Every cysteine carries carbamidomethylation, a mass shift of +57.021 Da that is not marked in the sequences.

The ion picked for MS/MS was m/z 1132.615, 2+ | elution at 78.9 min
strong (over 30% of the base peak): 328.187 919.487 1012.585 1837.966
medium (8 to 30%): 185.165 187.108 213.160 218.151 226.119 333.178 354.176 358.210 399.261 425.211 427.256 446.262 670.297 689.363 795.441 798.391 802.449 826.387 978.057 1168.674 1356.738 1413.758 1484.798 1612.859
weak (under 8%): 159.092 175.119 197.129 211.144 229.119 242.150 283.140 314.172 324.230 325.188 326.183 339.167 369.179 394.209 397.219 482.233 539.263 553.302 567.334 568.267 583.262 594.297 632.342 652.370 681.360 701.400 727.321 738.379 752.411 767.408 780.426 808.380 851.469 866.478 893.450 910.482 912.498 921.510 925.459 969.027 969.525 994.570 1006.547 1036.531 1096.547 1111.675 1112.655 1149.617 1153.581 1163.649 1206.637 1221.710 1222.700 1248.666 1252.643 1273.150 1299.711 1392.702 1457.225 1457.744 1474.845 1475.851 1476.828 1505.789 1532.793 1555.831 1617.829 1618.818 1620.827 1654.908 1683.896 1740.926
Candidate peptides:
#1 VIDVPGAGAAGGMGVPLLGWLDAK 0.99
Modifications: none; Elemental formula: C103H166N26O29S; Explained intensity: 70%; From protein: Glycerate kinase (GPY51_18930, A0A6L9JPS3); Residues: 241-264; Measured neutral mass: 2263.215 Da
What each peak is:
| m/z | ion |
|---|---|
| 218.15 | y2 +AK |
| 333.18 | y3 +D |
| 446.26 | y4 +L |
| 632.34 | y5 +W |
| 689.36 | y6 +G |
| 802.45 | y7 +L |
| 1012.59 | y9 +PL |
| 1168.67 | y11 +GV |
| 1299.71 | y12 +M |
| 1356.74 | y13 +G |
| 1413.76 | y14 +G |
| 1484.80 | y15 +A |
| 1555.83 | y16 +A |
| 1612.86 | y17 +G |
| 1683.90 | y18 +A |
| 1740.93 | y19 +G |
| 1837.97 | y20 +P |
| 919.49 | y20(2+) |
| 969.03 | y21(2+) +V |
| 213.16 | b2 +VI |
| 328.19 | b3 +D |
| 427.26 | b4 +V |
| 652.37 | b7 +PGA |
| 780.43 | b9 +GA |
| 851.47 | b10 +A |
| 1096.55 | b13 +GGM |
| 1252.64 | b15 +GV |
| 994.57 | y9-18 |
| 910.48 | y20-18(2+) |
| 185.17 | a2 |
| 399.26 | a4 |
| 197.13 | int VP |
| 211.14 | int PL |
| 226.12 | int PGA |
| 229.12 | int ID |
| 283.14 | int PGAG |
| 324.23 | int PLL |
| 325.19 | int VPGA |
| 354.18 | int PGAGA |
| 369.18 | int DVPG |
| 425.21 | int PGAGAA |
| 567.33 | int PLLGW |
| 159.09 | immonium W |
| 969.53 | y21(2+) iso1 |

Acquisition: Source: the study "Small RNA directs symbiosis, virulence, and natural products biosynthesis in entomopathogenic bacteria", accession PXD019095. Origin (species): Photorhabdus laumondii. Digestion enzyme: trypsin. Source instrument: Q Exactive.